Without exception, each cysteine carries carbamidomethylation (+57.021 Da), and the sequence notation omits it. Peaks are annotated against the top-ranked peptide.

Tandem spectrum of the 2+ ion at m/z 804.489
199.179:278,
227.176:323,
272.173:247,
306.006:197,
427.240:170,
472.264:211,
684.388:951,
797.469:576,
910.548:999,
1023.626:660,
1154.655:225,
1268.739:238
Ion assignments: 910.548 is y9 | 684.388 is y7 | 1023.626 is y10 | 797.469 is y8 | 227.176 is b2 | 199.179 is a2 | 272.173 is y2 | 1268.739 is y12 | 1154.655 is y11 | 472.264 is internal LLNM
First choice: LLLNMLLIGNGAIPR
Chance of being right: 99%
Monoisotopic mass: 1606.9593 Da; Protein's organism: Brucella abortus; Stretches of unproven order: G9-I13, P14-R15

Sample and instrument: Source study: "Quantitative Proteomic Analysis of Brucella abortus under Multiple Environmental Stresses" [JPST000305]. The material is from Brucella abortus. The digestion used trypsin. Analysis was carried out on Q Exactive.